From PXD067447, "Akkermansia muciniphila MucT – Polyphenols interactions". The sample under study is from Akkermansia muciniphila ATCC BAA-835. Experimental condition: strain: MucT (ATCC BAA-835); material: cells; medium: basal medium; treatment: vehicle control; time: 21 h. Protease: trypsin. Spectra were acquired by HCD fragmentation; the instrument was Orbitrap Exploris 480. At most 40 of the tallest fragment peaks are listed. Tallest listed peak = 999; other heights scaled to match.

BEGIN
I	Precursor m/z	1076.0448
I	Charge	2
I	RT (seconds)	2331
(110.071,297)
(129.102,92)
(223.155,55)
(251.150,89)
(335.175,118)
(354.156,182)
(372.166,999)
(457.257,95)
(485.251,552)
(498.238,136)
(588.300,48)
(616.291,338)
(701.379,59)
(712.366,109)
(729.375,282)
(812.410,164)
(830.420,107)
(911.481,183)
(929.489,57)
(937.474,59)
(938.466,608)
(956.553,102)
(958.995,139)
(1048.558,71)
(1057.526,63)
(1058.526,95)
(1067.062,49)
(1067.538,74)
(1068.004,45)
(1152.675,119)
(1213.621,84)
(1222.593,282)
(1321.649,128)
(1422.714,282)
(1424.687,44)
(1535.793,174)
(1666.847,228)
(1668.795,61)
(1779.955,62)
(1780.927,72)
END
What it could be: {"SFHIMLTVFHPETLYGMK": "99%"}
Formula: C101H151N23O25S2; Monoisotopic mass: 2150.0693 Da; Precursor mass error: +2.7 ppm; Bonds covered: 12 of 17; Taxon: Akkermansia muciniphila; Measured neutral mass: 2150.075 Da; Stretches of unproven order: S1-F2, F9-H10, P11-E12, T13-L14, M17-K18
Annotated peaks: {"H immonium": 110.07, "y1-H2O": 129.10, "int(HI-CO)": 223.16, "int(HI)": 251.15, "y3": 335.18, "b3-H2O": 354.16, "b3": 372.17, "a4": 457.26, "b4": 485.25, "y4": 498.24, "a5": 588.30, "b5": 616.29, "a6": 701.38, "y6": 712.37, "b6": 729.38, "b7-H2O": 812.41, "b7": 830.42, "b8-H2O": 911.48, "b8": 929.49, "b16++": 937.47, "y8": 938.47, "y16++": 959.00, "precursor-NH3++": 1067.54, "b10": 1213.62, "y10": 1222.59, "y11": 1321.65, "y12": 1422.71, "y13": 1535.79, "y14": 1666.85}